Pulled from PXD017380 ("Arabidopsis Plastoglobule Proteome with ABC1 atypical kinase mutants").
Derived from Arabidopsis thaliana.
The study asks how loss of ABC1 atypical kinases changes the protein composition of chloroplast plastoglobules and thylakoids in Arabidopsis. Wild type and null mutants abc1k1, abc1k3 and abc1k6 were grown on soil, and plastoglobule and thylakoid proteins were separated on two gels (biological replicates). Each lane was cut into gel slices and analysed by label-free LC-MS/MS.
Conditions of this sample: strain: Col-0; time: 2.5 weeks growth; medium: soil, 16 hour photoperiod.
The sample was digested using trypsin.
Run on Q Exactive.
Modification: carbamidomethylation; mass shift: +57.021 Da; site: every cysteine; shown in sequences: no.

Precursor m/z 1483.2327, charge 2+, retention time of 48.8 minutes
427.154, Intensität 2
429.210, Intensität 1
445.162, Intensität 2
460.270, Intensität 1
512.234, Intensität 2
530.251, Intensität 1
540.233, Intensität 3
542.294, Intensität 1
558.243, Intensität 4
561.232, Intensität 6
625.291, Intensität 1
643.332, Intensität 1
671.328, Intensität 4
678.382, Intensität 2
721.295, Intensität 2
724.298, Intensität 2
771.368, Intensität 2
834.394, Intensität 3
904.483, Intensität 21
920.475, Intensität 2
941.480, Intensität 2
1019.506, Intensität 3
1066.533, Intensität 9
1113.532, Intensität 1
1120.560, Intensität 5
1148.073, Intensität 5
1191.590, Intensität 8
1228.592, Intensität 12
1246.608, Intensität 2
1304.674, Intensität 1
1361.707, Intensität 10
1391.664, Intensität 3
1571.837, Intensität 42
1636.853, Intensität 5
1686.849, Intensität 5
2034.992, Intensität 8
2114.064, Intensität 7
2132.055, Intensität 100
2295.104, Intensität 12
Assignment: EAEDLLYPGGSFDPLGLATDPEAFAELK
Reliability: 99%
Modified residues: none
Precursor error: +7.7 ppm
Intensity explained: 87%
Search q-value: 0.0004
Residues whose order the peaks leave open: E1-D4, G9-F12, P14-L15, P21-E22, A23-F24, A25-K28
Peaks accounted for: y4 at 460.270; y6 at 678.382; y8 at 904.483; y9 at 1019.506; y10 at 1120.560; y11 at 1191.590; y12 at 1304.674; y13 at 1361.707; y15 at 1571.837; y16 at 1686.849; y20 at 2034.992; y21 at 2132.055; y21²⁺ at 1066.533; y22 at 2295.104; y22²⁺ at 1148.073; b4 at 445.162; b5 at 558.243; b6 at 671.328; b7 at 834.394; y21-H2O at 2114.064; b4-H2O at 427.154; b5-H2O at 540.233; a6 at 643.332; int PGGSFD at 561.232